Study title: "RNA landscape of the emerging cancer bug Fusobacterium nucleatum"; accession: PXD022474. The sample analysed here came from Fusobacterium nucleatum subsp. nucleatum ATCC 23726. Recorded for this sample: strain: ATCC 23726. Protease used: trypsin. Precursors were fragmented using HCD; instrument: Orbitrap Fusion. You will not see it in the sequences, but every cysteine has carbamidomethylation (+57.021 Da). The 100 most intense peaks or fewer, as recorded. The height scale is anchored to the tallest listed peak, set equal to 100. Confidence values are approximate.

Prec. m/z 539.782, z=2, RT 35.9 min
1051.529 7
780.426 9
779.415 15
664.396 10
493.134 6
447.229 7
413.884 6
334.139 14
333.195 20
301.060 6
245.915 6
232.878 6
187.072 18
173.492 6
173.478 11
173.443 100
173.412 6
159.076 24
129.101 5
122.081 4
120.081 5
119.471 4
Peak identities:
120.081	imm F
129.101	y1-H2O
159.076	a2
187.072	b2
333.195	y2
334.139	int(DFA)
779.415	y6
Leading candidate: DALDFALWK
Match confidence: probable
Could also be: none
Modifications: none
Elemental formula: C52H75N11O14
Monoisotopic mass: 1077.5495 Da
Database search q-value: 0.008
Protein match: Cysteine--tRNA ligase (cysS, Q8RIK9)
Species: Fusobacterium nucleatum
Precursor neutral mass: 1077.549 Da